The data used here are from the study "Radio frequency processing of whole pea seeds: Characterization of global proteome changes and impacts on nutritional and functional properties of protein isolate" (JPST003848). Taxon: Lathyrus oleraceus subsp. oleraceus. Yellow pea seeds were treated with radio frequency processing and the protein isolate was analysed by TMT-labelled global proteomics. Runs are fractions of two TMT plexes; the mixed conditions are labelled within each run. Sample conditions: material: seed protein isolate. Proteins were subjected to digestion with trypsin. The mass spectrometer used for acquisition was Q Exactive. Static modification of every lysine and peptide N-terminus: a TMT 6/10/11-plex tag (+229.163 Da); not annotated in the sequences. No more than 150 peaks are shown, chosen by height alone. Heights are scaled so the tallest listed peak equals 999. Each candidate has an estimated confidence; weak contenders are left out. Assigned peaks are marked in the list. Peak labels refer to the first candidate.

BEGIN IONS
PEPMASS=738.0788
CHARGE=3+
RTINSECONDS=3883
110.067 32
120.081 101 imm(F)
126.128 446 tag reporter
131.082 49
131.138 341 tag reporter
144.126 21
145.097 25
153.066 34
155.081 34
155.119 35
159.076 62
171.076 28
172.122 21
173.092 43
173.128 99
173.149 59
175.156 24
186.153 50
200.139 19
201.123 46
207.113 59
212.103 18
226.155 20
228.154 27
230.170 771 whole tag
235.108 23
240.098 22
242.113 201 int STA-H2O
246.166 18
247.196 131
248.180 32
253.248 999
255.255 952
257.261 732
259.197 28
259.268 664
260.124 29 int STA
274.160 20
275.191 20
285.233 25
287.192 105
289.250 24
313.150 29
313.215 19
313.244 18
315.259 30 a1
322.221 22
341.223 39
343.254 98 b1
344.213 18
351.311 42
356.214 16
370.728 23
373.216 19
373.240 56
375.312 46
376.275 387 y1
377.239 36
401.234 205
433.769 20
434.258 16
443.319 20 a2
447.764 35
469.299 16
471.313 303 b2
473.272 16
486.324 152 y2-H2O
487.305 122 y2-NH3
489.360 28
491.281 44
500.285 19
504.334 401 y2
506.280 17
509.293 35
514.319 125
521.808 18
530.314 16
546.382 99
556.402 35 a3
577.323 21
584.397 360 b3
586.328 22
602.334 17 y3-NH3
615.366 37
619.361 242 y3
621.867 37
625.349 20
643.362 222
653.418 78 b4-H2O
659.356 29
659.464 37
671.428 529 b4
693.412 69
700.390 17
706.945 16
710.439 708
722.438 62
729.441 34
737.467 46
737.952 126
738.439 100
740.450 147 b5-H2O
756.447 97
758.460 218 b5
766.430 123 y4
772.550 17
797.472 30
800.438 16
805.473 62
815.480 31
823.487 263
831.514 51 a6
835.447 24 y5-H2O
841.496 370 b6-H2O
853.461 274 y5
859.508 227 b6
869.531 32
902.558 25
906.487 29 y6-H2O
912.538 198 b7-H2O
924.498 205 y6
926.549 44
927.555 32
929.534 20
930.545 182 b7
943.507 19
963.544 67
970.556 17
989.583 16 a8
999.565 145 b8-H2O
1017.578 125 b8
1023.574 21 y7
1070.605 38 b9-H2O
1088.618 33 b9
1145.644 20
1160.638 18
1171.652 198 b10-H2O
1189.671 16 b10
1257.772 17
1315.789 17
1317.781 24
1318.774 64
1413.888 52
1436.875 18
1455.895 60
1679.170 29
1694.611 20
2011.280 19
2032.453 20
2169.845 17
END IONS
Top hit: LQLSSTASATVASFDQK (99%)
Monoisotopic mass: 2211.2153 Da
Mass error: -0.3 ppm
Explained intensity: 46%
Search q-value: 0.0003
Protein's organism: Pisum sativum